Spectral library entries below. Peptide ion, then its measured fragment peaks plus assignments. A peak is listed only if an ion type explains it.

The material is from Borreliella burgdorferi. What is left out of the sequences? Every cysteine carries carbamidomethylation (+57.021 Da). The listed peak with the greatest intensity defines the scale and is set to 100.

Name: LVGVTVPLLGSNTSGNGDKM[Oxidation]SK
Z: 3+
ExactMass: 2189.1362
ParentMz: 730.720
mass_to_charge: [129.102, 147.113, 185.165, 213.160, 234.145, 240.135, 258.145, 270.182, 324.229, 357.215, 452.288, 470.298, 509.276, 649.786, 706.328, 762.873, 779.398, 802.392, 802.889, 811.397, 852.391, 860.929, 939.421, 989.498, 1040.471, 1154.514, 1234.563, 1241.550, 1298.562, 1347.651, 1411.647, 1460.738, 1557.783, 1621.781]
rel_int: [31, 10, 75, 37, 7, 23, 23, 32, 12, 10, 10, 10, 9, 7, 13, 8, 35, 11, 18, 100, 10, 8, 13, 9, 12, 8, 18, 8, 43, 9, 17, 6, 23, 40]
assignment: ["y1-H2O", "y1", "a2", "b2", "y2", "GVT-H2O internal", "GVT internal", "b3", "PLL internal", "VGVT internal", "b5-H2O", "b5", "y4", "y13^2", "y14^2", "y15^2", "y16-CH4SO^2", "y16-H2O^2", "y16-NH3^2", "y16^2", "y8", "y17^2", "y9", "y20^2", "y10", "y11", "y13-CH4SO", "y12", "y13", "y14-CH4SO", "y14", "y15-CH4SO", "y16-CH4SO", "y16"]
Match confidence: 0.99

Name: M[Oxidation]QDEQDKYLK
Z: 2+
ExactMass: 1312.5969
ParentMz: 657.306
mass_to_charge: [101.071, 102.055, 129.102, 130.086, 136.076, 147.113, 212.103, 259.075, 260.197, 276.101, 327.131, 391.128, 423.261, 551.356, 575.279, 625.308, 666.385, 794.443, 891.353, 923.484, 990.421, 1038.512, 1054.416, 1103.500, 1149.542]
rel_int: [23, 12, 100, 37, 19, 74, 20, 12, 33, 22, 15, 13, 25, 27, 8, 33, 13, 10, 10, 25, 8, 69, 12, 8, 15]
assignment: ["Imm-Q", "Imm-E", "y1-H2O", "y1-NH3", "Imm-Y", "y1", "b2-CH4SO", "b2-NH3", "y2", "b2", "b3-CH4SO", "b3", "y3", "y4", "y9-NH3^2", "parent-CH4SO^2", "y5", "y6", "b7", "y7", "b8-CH4SO", "y8", "b8", "b9-CH4SO", "y9-NH3"]
Match confidence: 0.99

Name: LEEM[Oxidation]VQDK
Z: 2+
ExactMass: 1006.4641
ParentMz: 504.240
mass_to_charge: [84.045, 84.081, 86.097, 88.039, 101.071, 102.055, 129.102, 130.086, 147.113, 215.139, 228.135, 243.134, 259.075, 262.140, 277.086, 343.163, 372.184, 373.173, 388.118, 390.199, 406.129, 489.268, 572.305, 636.304, 701.348, 747.336, 765.346, 830.392, 876.379, 894.389]
rel_int: [7, 22, 100, 5, 5, 12, 31, 7, 13, 60, 4, 25, 4, 13, 5, 4, 7, 13, 7, 14, 4, 14, 8, 11, 31, 10, 44, 23, 8, 37]
assignment: ["Imm-E-H2O", "Imm-K-NH3", "Imm-L/I", "Imm-D", "Imm-Q", "Imm-E", "y1-H2O", "y1-NH3", "y1", "a2", "VQ internal", "b2", "EM[Oxidation]-H2O internal", "y2", "EM[Oxidation] internal", "VQD internal", "y3-H2O", "y3-NH3", "EEM[Oxidation]-H2O internal", "y3", "EEM[Oxidation] internal", "y4", "y5-CH4SO", "y5", "y6-CH4SO", "y6-H2O", "y6", "y7-CH4SO", "y7-H2O", "y7"]
Match confidence: 0.99

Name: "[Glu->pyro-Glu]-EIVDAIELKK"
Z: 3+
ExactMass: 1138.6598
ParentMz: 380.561
mass_to_charge: [84.045, 84.081, 86.097, 88.040, 102.055, 129.103, 130.087, 147.113, 157.134, 159.077, 185.129, 187.072, 187.108, 197.129, 215.103, 215.140, 225.124, 242.187, 243.135, 257.198, 275.209, 286.141, 300.156, 314.172, 315.714, 324.193, 351.233, 353.220, 356.220, 371.230, 388.293, 408.746, 429.199, 499.326, 517.336, 630.420, 701.458, 816.484]
rel_int: [12, 12, 55, 4, 6, 56, 9, 15, 15, 31, 8, 14, 14, 100, 25, 8, 8, 17, 14, 6, 24, 9, 12, 10, 8, 6, 9, 6, 4, 7, 22, 13, 15, 19, 51, 34, 23, 33]
assignment: ["a1", "Imm-K-NH3", "Imm-L/I", "Imm-D", "Imm-E", "y1-H2O", "y1-NH3", "y1", "AI-CO internal", "DA-CO internal", "AI internal", "DA internal", "VD-CO internal", "a2", "VD internal", "IE-CO internal", "b2", "LK internal", "IE internal", "y2-H2O", "y2", "VDA internal", "DAI internal", "AIE internal", "y5^2", "b3", "y6^2", "ELK-H2O internal", "IEL internal", "ELK internal", "y3", "y7^2", "DAIE internal", "y4-H2O", "y4", "y5", "y6", "y7"]
Match confidence: 0.99